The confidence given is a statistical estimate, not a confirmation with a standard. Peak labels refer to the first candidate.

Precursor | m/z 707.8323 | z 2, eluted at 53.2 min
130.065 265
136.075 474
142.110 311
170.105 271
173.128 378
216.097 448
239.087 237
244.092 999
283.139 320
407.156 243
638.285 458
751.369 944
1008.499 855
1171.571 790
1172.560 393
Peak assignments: 136.075 Imm-Y; 216.097 a_2; 244.092 b_2; 407.156 b_3; 638.285 y_5; 751.369 y_6; 1008.499 y_9; 1171.571 y_10
Match: NEYGSIISDFNR - fairly confident, 90%
Chemical formula: C61H91N17O22
Calculated monoisotopic mass: 1413.6525 Da
Precursor error: -1.7 ppm
Stretches of unproven order: N1-E2, G4-I6, S8-R12

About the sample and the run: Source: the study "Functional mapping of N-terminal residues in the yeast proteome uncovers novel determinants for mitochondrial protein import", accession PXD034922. Source species: Saccharomyces cerevisiae. The study tests whether N-terminal acetyltransferases NatA, NatB and NatC bind translating ribosomes that make specific sets of proteins, especially mitochondrial precursors for NatC. Protein A-tagged catalytic subunits (Ard1p, Nat3p, Mak3p) were immunoprecipitated by selective translating ribosome affinity purification, with an untagged strain as control. Co-purified proteins were identified by label-free LC-MS/MS in two independent experiments. Conditions of this sample: strain: BY4741; material: cells; genotype: MAK3-protein A tagged; treatment: bait Mak3p (NatC); extract: IgG affinity purification of translating ribosomes (sel-TRAP). Enzyme used for proteolysis: trypsin. Instrument: Q Exactive; fragmentation: HCD.